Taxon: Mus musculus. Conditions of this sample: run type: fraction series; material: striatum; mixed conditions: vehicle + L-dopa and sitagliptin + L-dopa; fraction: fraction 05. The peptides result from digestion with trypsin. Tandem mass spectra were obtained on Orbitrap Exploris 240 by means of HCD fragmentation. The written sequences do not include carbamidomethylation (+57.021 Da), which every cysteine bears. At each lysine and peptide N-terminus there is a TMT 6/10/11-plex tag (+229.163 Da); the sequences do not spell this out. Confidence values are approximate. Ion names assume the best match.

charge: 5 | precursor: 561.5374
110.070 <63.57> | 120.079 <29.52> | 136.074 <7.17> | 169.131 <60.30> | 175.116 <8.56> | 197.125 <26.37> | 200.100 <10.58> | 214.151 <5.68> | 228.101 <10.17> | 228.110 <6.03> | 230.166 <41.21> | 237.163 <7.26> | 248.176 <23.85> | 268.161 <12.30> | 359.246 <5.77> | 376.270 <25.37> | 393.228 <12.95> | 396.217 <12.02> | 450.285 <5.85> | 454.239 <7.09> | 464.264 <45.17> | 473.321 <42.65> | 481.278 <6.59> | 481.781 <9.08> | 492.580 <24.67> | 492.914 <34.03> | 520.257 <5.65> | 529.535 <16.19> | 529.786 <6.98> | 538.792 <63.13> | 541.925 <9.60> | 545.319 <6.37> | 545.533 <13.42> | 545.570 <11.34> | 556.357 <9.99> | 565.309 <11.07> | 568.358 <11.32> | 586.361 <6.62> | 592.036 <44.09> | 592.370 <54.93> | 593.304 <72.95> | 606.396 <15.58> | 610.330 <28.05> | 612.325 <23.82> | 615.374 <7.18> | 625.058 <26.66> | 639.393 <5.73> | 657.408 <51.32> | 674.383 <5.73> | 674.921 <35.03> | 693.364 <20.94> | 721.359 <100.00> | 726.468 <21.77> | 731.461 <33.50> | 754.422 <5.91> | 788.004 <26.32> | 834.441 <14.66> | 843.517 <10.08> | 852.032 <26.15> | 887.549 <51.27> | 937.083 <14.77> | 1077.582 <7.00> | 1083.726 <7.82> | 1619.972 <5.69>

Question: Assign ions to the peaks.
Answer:
* 175.116 = y1
* 726.468 = y4
* 1083.726 = y5
* 606.396 = y6^2
* 674.921 = y7^2
* 450.285 = y7^3
* 731.461 = y8^2
* 788.004 = y9^2
* 852.032 = y10^2
* 568.358 = y10^3
* 887.549 = y11^2
* 592.036 = y11^3
* 937.083 = y12^2
* 625.058 = y12^3
* 657.408 = y13^3
* 393.228 = b1
* 464.264 = b2
* 593.304 = b3
* 721.359 = b4
* 834.441 = b5
* 843.517 = y10-17^2
* 565.309 = a3
* 693.364 = a4
* 169.131 = internal PV-28
* 197.125 = internal PV
* 200.100 = internal AQ
* 268.161 = internal PVA
* 396.217 = internal PVAQ
* 110.070 = imm. H
* 136.074 = imm. Y
* 230.166 = tag ion
* 592.370 = y11^3 13C

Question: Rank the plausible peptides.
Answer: {"YAEQLPVAQIIHQKPKPR": "secure, 99%"}